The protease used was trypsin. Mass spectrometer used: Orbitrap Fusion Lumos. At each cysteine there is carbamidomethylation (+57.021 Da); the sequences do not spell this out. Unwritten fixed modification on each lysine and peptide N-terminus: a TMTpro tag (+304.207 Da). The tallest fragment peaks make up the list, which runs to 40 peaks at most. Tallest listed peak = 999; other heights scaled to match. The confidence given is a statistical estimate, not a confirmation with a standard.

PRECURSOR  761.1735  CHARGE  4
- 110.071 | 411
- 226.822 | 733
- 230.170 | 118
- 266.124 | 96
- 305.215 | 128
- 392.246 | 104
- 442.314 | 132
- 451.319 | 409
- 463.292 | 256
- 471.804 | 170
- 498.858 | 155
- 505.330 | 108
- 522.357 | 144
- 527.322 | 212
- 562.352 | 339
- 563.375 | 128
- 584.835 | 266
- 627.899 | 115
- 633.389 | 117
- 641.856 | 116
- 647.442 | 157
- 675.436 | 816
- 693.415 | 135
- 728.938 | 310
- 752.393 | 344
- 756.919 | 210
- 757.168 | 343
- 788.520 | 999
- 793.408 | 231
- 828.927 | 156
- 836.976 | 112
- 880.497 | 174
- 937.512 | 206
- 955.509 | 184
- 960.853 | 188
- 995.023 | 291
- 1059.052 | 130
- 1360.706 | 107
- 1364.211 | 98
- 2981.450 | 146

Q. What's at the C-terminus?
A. Lysine, written K.

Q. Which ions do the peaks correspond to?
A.
y(1) +K 451.319
y(2)++ +K 442.314
y(3)++ +I 498.858
y(4)++ +E 563.375
y(5)++ +E 627.899
y(6)++ +M 693.415
y(7)++ +A 728.938
y(9)++ +TD 836.976
y(10)++ +S 880.497
y(11)++ +N 937.512
y(12)++ +D 995.023
y(13)++ +Q 1059.052
b(1) +S 392.246
b(2) +I 505.330
b(3) +G 562.352
b(4) +L 675.436
b(5) +I 788.520
b(6)++ +H 463.292
b(7)++ +Q 527.322
b(8)++ +D 584.835
b(9)++ +N 641.856
b(12)++ +STD 793.408
b(13)++ +A 828.927
a(4) 647.442
precursor-NH3++++ 756.919
internal HQ 266.124
H immonium 110.071
tag ion 305.215
precursor-NH3++++ M+1 757.168

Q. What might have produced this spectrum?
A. SIGLIHQDNSTDAMEEIKK [high]

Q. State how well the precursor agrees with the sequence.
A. That is an error of -1.2 ppm, since the calculated m/z is 761.1744.